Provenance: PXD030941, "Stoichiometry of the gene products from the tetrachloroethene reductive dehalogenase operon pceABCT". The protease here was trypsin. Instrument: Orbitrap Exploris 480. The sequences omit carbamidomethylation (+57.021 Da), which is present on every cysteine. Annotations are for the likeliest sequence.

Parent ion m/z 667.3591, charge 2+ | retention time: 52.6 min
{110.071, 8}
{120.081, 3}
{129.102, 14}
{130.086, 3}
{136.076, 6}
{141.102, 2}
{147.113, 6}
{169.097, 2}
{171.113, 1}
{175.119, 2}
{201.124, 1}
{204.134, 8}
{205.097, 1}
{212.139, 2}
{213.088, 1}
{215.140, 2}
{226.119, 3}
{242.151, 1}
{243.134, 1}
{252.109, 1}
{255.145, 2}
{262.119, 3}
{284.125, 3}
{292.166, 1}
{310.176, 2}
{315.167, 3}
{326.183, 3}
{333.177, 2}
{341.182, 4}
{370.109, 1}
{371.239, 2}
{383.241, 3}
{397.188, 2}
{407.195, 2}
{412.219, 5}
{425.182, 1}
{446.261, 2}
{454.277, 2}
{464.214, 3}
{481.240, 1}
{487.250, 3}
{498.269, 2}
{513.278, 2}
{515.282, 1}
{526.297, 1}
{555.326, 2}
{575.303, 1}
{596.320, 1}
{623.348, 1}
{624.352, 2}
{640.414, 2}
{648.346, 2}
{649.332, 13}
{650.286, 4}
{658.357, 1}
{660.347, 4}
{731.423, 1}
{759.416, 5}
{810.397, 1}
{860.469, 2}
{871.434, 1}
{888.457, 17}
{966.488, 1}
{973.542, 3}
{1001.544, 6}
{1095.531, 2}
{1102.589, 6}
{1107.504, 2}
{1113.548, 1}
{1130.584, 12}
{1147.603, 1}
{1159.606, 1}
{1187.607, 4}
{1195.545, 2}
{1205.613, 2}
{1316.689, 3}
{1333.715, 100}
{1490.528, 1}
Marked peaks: {"precursor": 1333.72, "b_7": 888.46, "y_1-H2O": 129.10, "b_9": 1130.58, "y_2": 204.13, "b_8": 1001.54, "y_1": 147.11, "a_9": 1102.59, "b_6": 759.42, "b_5": 660.35, "b_10": 1187.61, "y_3-H2O": 315.17, "y_1-NH3": 130.09, "imm(F)": 120.08, "a_8": 973.54, "y_3": 333.18, "y_4": 446.26, "b_4": 513.28, "y_5": 575.30, "a_6": 731.42, "precursor-H2O^2": 658.36, "b_9-NH3": 1113.55, "y_10-H2O": 1159.61, "b_7-NH3": 871.43}
Top candidate: RQEVFVELEGK (confident, 99%)
Modified residues: none
Elemental formula: C59H96N16O19
Theoretical neutral mass: 1332.7038 Da
Mass error: -0.1 ppm
Neutral mass: 1332.704 Da